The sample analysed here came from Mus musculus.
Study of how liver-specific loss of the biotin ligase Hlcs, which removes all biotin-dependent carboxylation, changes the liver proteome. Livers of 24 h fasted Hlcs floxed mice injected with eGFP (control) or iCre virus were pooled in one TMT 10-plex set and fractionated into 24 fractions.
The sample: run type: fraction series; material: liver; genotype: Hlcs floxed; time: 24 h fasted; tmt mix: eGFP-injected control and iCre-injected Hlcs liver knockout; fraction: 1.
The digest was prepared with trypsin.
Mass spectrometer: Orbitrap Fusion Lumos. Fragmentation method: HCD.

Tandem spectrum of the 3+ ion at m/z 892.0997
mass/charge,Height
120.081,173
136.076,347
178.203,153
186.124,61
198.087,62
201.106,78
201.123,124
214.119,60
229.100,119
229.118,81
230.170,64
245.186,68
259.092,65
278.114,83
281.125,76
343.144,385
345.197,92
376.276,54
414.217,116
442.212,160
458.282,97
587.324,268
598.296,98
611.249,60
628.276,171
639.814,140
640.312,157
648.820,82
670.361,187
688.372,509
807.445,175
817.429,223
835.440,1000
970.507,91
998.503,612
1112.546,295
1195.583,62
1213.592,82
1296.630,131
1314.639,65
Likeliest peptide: [TMT6plex]-DIETFYNTTVEEMPMNVADLI (prob. 99%)
PTMs: a TMT 6/10/11-plex tag on the N-terminus
Chemical formula: C115[13C]4H185N24[15N]O40S2
Error: +0.6 ppm
Intensity explained: 86%
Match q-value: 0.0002
Source protein: Eukaryotic initiation factor 4A-II (Eif4a2, P10630)
Protein positions: 387-407
Taxon: Mus musculus
Neutral mass: 2673.277 Da
Residues whose order the peaks leave open: V10-D19
Peak identities:
245.186 → y(2)
345.197 → b(1)
458.282 → b(2)
587.324 → b(3)
688.372 → b(4)
835.440 → b(5)
998.503 → b(6)
1112.546 → b(7)
1213.592 → b(8)
1314.639 → b(9)
670.361 → b(4)-H2O
817.429 → b(5)-H2O
1195.583 → b(8)-H2O
1296.630 → b(9)-H2O
807.445 → a(5)
970.507 → a(6)
186.124 → NV-CO internal
201.106 → MP-CO internal
201.123 → TV internal
214.119 → NV internal
229.100 → MP internal
229.118 → VE internal
259.092 → EE internal
278.114 → YN internal
343.144 → PMN internal
442.212 → PMNV internal
628.276 → PMNVAD internal
120.081 → imm F
136.076 → imm Y
230.170 → cleaved tag